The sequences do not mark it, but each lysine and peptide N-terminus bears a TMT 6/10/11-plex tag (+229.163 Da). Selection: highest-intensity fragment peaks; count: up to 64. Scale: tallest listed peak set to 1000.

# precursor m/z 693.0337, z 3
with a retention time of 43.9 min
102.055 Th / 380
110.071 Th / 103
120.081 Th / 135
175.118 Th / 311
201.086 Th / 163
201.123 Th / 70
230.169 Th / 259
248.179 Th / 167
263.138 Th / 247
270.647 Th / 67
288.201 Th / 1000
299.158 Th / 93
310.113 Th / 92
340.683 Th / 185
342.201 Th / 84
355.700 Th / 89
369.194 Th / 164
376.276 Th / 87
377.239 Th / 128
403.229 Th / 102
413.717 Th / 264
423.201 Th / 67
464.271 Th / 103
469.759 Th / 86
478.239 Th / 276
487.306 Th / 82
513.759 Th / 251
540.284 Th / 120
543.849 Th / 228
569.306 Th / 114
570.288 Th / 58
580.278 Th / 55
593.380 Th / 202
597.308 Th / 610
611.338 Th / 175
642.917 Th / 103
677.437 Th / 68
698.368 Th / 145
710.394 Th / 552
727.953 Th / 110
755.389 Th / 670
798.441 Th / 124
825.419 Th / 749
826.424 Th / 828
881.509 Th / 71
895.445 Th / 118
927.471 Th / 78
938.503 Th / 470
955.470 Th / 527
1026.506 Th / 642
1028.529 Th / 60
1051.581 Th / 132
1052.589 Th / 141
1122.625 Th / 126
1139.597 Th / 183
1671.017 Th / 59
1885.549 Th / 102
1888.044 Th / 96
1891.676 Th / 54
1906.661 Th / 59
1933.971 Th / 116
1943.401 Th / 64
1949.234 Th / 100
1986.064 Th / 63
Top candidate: FSFSGAEALLDIGHDLR 0.90
Theoretical neutral mass: 2076.0843 Da
Precursor mass error: -2.4 ppm
Backbone bonds with an ion: 16 of 16
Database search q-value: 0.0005
Observed mass: 2076.079 Da
Annotation: y1 = 175.118; y2 = 288.201; y3 = 403.229; y4 = 540.284; y4²⁺ = 270.647; y5 = 597.308; y5²⁺ = 299.158; y6 = 710.394; y6²⁺ = 355.700; y7 = 825.419; y8 = 938.503; y8²⁺ = 469.759; y9 = 1051.581; y10 = 1122.625; b1 = 377.239; b2 = 464.271; b3 = 611.338; b4 = 698.368; b5 = 755.389; b6 = 826.424; b7 = 955.470; b8 = 1026.506; b9 = 1139.597; b15²⁺ = 895.445; y5-NH3 = 580.278; a7 = 927.471; int AE = 201.086; int GHD = 310.113; int LLD = 342.201; Imm-E = 102.055; Imm-H = 110.071; Imm-F = 120.081; intact tag = 230.169; y9 M+1 = 1052.589

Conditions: Peptides were generated by digestion with trypsin. Tandem mass spectra were obtained by HCD.